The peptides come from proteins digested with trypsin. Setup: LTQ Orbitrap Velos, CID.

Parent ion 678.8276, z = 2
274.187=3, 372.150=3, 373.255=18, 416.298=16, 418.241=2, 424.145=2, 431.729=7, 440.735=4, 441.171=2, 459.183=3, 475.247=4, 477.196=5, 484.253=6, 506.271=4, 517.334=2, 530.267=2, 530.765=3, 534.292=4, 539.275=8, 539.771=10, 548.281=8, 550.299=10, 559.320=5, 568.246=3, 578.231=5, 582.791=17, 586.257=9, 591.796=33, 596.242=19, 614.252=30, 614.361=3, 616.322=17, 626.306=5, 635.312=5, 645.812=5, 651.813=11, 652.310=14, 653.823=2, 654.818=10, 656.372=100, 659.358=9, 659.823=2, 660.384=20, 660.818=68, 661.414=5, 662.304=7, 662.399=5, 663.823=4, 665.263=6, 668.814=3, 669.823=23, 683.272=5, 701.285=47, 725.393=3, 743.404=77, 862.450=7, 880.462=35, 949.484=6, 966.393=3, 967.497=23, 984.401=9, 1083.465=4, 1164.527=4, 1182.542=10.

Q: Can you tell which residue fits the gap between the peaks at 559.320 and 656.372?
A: Gap: 97.052 | Match: proline (P) | Residue mass: 97.053

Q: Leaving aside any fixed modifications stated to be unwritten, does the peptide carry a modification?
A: No, none to report.

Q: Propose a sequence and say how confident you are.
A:
1. SSSQSHSPGEVVR, 99%

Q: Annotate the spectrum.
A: 274.187 = y2; 372.150 = b4-18; 373.255 = y3; 431.729 = y8-18^2; 440.735 = y8^2; 459.183 = b5-18; 475.247 = y9-18^2; 477.196 = b5; 484.253 = y9^2; 539.275 = y10-18^2; 539.771 = y10-17^2; 548.281 = y10^2; 559.320 = y5; 582.791 = y11-18^2; 586.257 = a6; 591.796 = y11^2; 596.242 = b6-18; 614.252 = b6; 626.306 = y12-18^2; 635.312 = y12^2; 656.372 = y6; 669.823 = parent-18^2; 683.272 = b7-18; 701.285 = b7; 725.393 = y7-18; 743.404 = y7; 862.450 = y8-18; 880.462 = y8; 949.484 = y9-18; 966.393 = b10-18; 967.497 = y9; 984.401 = b10; 1083.465 = b11; 1164.527 = b12-18; 1182.542 = b12

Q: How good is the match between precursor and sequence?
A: Calculated m/z 678.8288 implies an error of -1.7 ppm.

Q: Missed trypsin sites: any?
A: Missed cleavages: none.

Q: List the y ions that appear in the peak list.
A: y2, y3, y5, y6, y7, y8, y9, y10, y11 and y12.

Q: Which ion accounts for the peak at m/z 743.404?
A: m/z 743.404 is assigned as y7, that is, the last 7 residues (SPGEVVR), charge 1+.